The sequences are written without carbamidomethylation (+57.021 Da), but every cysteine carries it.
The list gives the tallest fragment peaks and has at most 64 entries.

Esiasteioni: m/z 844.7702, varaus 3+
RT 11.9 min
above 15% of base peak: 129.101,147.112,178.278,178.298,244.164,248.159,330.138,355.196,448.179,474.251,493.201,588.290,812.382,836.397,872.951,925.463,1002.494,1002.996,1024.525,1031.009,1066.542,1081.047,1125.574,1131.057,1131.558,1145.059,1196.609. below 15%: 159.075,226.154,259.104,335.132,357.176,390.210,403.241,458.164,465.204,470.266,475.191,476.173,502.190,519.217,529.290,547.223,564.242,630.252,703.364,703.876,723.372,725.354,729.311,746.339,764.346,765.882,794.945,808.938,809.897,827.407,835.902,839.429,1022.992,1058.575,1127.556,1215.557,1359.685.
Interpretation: FVRGPRPPNQQQPIEGSDGVEPK 90%
PTMs: none
Error: +0.3 ppm
Explained intensity: 35%
Cleavages seen: 7 of 22
Protein's organism: Mus musculus
Order not fixed by the main ion series: F1-R3, G4-Q12, P13-E15, G16-D18, V20-E21
Fragment ions: y1 (147.112) | y2 (244.164) | y5 (529.290) | y11 (1127.556) | b3 (403.241) | b12^2+ (703.364) | b15^2+ (872.951) | b18^2+ (1002.494) | b19^2+ (1031.009) | b21^2+ (1145.059) | y1-18 (129.101) | y2-18 (226.154) | y3-18 (355.196) | y7-18^2+ (357.176) | b18^2+ isotope (1002.996)

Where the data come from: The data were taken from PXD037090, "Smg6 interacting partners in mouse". Taxon: Mus musculus. Recorded for this sample: material: chromatoid body from testis; genotype: Smg6 germ-cell conditional knockout (Ngn3-Cre); extract: DDX4 immunoprecipitation (chromatoid body isolation). Protease: trypsin. Spectra from LTQ Orbitrap Elite, fragmentation method HCD.